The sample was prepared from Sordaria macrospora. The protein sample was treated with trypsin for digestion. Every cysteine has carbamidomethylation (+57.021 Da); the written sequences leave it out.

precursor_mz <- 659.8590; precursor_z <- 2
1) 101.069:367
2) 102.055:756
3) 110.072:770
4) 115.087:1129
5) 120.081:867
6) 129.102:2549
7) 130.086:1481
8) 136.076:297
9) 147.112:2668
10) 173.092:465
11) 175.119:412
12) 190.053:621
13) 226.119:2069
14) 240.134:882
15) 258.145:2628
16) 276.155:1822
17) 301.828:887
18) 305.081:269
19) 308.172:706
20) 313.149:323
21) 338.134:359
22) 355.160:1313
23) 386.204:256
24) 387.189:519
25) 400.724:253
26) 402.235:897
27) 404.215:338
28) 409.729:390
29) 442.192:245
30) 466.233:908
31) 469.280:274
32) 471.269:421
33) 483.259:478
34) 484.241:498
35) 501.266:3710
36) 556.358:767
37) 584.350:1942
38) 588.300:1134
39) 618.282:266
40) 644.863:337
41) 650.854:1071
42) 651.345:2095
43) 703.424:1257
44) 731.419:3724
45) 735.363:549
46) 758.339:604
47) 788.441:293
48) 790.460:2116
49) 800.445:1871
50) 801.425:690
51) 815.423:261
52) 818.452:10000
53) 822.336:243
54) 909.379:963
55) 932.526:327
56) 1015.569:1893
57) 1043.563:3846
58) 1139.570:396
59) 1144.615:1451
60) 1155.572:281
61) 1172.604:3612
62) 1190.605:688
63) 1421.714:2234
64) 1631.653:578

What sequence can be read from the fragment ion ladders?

The precursor m/z of 659.8590 at charge 2+ translates to a neutral mass of 1317.703 Da.

y fragments, read from the C-terminus, starting with one water and one proton (19.018):
y1 147.112: +128.094 = K
y2 276.155: +129.043 = E
y3 404.215: +128.060 = Q
y4 501.266: +97.051 = P
y5 588.300: +87.034 = S
y6 735.363: +147.063 = F
The whole peptide (MH+) lies 583.35 above the last y ion, matching a gap that this step does not resolve

b series from the N-terminal end, starting value H+ (1.007):
b? 471.269: +470.262 = a gap that this step does not resolve
b? 584.350: +113.081 = L/I
b? 731.419: +147.069 = F
b? 818.452: +87.033 = S
b? 1043.563: +225.111 = tentatively P + Q, order unknown
b? 1172.604: +129.041 = E
The last b ion falls 128.10 short of MH+ minus water, which corresponds to K

Result: <470.262>LFSPQEK, incomplete where a mass is shown. L = Leu or Ile.

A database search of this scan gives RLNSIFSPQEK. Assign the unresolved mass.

470.262 Da is RLNS, whose residues add up to 470.260.
The whole peptide comes to 1317.704 Da, against 1317.703 measured.

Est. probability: 99%
Ions assigned: {"101.069": "Q immonium", "102.055": "E immonium", "120.081": "F immonium", "129.102": "y1-H2O", "130.086": "y1-NH3", "147.112": "y1", "226.119": "internal PQ", "258.145": "y2-H2O", "276.155": "y2", "313.149": "internal SPQ", "355.160": "internal PQE", "386.204": "y3-H2O", "387.189": "y3-NH3", "400.724": "b7-H2O 2+", "404.215": "y3", "409.729": "b7 2+", "442.192": "internal SPQE", "471.269": "b4", "483.259": "y4-H2O", "484.241": "y4-NH3", "501.266": "y4", "556.358": "a5", "584.350": "b5", "588.300": "y5", "650.854": "precursor-H2O 2+", "651.345": "precursor-NH3 2+", "703.424": "a6", "731.419": "b6", "735.363": "y6", "790.460": "a7", "800.445": "b7-H2O", "801.425": "b7-NH3", "818.452": "b7", "1015.569": "a9", "1043.563": "b9", "1144.615": "a10", "1155.572": "b10-NH3", "1172.604": "b10"}